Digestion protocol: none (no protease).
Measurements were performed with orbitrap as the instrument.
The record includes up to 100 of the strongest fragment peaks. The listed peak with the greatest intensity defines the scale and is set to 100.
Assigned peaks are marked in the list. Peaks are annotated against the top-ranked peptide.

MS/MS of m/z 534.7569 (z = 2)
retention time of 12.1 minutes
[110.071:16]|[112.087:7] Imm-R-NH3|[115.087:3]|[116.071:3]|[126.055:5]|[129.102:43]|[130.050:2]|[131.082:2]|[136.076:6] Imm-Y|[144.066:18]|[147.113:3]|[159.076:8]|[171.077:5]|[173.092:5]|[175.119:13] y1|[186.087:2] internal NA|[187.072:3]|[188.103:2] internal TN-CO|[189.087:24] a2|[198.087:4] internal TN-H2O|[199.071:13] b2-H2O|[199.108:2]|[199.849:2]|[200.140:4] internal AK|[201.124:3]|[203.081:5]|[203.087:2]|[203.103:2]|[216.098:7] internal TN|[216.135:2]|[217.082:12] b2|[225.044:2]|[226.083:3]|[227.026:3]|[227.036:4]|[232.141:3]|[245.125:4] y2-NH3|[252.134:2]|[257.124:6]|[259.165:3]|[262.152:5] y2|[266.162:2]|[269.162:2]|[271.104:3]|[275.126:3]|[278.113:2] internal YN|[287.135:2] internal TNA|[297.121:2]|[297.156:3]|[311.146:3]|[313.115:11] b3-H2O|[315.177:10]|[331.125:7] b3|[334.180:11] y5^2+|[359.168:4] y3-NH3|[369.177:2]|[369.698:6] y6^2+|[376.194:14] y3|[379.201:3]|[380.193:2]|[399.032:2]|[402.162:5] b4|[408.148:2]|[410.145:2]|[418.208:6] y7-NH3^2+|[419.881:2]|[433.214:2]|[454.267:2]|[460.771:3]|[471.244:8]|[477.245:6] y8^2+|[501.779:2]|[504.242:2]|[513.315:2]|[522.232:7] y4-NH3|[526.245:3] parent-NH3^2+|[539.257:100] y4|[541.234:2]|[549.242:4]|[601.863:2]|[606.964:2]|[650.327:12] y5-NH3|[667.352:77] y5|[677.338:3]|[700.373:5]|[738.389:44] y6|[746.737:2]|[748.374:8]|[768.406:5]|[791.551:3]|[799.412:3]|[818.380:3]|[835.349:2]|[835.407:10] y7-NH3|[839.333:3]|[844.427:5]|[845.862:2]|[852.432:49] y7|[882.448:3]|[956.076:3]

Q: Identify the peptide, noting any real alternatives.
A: DTNAKYNSR
Est. probability: 0.99
Alternatives: none in contention